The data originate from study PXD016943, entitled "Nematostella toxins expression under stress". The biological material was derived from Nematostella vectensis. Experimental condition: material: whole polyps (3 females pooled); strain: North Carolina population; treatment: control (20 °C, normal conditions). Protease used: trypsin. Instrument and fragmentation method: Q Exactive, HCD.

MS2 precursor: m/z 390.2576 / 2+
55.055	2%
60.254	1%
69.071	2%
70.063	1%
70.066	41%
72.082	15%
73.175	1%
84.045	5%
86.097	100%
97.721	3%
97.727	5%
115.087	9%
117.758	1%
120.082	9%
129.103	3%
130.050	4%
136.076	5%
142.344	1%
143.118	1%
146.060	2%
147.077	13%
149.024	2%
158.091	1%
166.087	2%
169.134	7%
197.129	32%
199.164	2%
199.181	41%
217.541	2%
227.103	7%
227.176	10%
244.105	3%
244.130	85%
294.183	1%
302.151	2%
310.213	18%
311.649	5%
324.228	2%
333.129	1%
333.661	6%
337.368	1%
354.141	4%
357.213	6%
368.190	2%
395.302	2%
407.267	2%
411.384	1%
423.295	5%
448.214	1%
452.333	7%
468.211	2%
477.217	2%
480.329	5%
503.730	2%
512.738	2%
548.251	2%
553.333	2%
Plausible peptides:
- ILPVIPQ (0.90)
Monoisotopic mass: 778.4953 Da; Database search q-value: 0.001; Source protein: Parkin coregulated gene protein homolog (NEMVEDRAFT_v1g182272, A7RV02); Position in protein: 141-147; Organism: Nematostella vectensis; Precursor neutral mass: 778.501 Da; Order not shown by the fragments: none
Peak assignments: y1 +Q at 147.08, y2 +P at 244.13, y3 +I at 357.21, y5 +PV at 553.33, b2 +IL at 227.18, b3 +P at 324.23, b4 +V at 423.30, y1-NH3 at 130.05, y2-NH3 at 227.10, a2 at 199.18, a4 at 395.30, int PV-CO at 169.13, int PV at 197.13, int LPV at 310.21, int PVIP at 407.27, immonium P at 70.07, immonium V at 72.08, immonium Q-NH3 at 84.05, immonium L/I at 86.10